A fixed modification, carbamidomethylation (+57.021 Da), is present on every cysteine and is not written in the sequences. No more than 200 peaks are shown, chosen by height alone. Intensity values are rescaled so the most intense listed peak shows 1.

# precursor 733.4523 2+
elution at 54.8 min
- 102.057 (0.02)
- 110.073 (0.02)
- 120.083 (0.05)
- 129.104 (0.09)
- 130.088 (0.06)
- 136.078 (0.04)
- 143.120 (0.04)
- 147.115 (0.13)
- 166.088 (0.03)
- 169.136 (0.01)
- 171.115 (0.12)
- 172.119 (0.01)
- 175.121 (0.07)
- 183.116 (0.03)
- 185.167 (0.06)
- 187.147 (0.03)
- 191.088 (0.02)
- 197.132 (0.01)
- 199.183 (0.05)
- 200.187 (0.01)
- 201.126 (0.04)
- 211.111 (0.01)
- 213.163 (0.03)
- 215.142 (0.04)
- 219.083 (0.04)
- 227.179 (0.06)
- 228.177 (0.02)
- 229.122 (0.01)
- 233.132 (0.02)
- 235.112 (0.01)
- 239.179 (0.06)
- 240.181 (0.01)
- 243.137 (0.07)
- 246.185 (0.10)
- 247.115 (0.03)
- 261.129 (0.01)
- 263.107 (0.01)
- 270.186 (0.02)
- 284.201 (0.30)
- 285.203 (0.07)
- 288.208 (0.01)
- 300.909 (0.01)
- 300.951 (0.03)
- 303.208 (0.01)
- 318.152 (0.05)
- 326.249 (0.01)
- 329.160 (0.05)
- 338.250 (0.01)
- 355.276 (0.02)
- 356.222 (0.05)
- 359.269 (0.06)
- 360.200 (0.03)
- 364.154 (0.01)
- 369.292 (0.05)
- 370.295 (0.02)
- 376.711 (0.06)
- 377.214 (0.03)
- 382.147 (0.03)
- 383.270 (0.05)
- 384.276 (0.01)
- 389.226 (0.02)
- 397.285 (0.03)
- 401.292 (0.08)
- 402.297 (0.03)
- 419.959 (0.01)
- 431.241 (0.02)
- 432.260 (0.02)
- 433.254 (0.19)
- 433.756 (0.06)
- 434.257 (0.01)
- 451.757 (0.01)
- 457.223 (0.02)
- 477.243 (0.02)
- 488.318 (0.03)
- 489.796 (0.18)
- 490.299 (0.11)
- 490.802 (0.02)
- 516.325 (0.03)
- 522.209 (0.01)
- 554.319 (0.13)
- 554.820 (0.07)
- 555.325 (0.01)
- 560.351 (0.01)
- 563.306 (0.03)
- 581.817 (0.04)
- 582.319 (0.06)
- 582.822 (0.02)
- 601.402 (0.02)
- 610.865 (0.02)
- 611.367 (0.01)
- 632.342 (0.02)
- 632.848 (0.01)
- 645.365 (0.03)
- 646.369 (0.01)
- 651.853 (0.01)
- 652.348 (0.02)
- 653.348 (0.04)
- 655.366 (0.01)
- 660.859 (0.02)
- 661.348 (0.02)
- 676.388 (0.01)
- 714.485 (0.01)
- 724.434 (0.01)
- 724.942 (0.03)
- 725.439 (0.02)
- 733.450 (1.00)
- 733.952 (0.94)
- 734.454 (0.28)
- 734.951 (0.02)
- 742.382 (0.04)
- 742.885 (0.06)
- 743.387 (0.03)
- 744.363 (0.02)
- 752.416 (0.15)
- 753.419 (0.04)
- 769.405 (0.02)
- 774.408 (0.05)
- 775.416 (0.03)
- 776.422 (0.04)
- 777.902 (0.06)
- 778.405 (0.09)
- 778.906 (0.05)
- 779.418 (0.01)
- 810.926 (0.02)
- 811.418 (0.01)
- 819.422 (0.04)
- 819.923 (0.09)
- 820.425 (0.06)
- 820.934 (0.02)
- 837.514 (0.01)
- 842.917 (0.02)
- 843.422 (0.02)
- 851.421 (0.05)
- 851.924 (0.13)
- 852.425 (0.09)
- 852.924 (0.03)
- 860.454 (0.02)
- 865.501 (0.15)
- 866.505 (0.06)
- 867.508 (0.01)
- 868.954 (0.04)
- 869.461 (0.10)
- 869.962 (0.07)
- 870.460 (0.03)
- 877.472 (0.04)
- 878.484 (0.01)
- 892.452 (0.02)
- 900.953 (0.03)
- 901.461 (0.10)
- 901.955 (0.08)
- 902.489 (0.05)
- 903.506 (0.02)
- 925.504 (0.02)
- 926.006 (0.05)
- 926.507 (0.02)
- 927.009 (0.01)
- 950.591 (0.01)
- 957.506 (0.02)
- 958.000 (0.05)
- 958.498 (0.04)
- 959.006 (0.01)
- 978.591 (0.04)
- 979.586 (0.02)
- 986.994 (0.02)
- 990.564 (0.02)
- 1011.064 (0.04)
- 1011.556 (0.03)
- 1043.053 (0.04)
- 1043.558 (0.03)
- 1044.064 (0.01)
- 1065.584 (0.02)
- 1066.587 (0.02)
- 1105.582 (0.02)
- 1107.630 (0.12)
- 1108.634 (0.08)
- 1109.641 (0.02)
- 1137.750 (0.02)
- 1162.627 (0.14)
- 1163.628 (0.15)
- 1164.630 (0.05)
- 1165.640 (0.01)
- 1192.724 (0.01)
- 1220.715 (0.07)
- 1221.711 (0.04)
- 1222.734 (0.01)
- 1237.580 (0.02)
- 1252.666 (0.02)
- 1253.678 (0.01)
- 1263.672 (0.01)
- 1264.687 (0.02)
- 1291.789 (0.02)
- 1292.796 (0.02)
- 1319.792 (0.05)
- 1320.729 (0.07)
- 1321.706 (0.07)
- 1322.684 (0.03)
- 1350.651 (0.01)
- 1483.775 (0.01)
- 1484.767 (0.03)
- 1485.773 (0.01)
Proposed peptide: RGDGAPVVIIELVK
P(correct): 0.99
Theoretical neutral mass: 1464.8664 Da
Error: +16.1 ppm
Intensity explained: 48%
Bond coverage: 9 of 13
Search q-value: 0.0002
Protein: Large ribosomal subunit protein bL17 (rplQ, A0A1D2LJE7)
Residues the ladder does not order: R1-D3, G4-A5, P6-V7
Ions assigned: imm E 102.057, y1-H2O 129.104, y1-NH3 130.088, y1 147.115, y2 246.185, internal VII 326.249, b3 329.160, internal IIE 356.222, y3 359.269, b8++ 376.711, b8++ M+1 377.214, b9++ 433.254, b9++ M+1 433.756, b9++ M+2 434.257, b5 457.223, y4 488.318, b10++ 489.796, b10++ M+1 490.299, b10++ M+2 490.802, b11++ 554.319, b11++ M+1 554.820, b11++ M+2 555.325, y5 601.402, b12++ 610.865, b12++ M+1 611.367, b7 653.348, y6 714.485, p-NH3++ 724.942, p-NH3++ M+1 725.439, p++ 733.450, p++ M+1 733.952, p++ M+2 734.454, p++ M+3 734.951, b8 752.416, b8 M+1 753.419, b9 865.501, b9 M+1 866.505, b9 M+2 867.508, a10 950.591, b10 978.591, b10 M+1 979.586, b11 1107.630, b11 M+1 1108.634, b11 M+2 1109.641, y11 1137.750, a12 1192.724, b12 1220.715, b12 M+1 1221.711, y13-H2O 1291.789, y13-H2O M+1 1292.796, b13 1319.792

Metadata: Sample details: material: bacterial cells; medium: meat simulation medium; time: exponential growth phase. The proteins underwent trypsin digestion. Peptides were fragmented with HCD and the spectra were recorded on Q Exactive HF-X.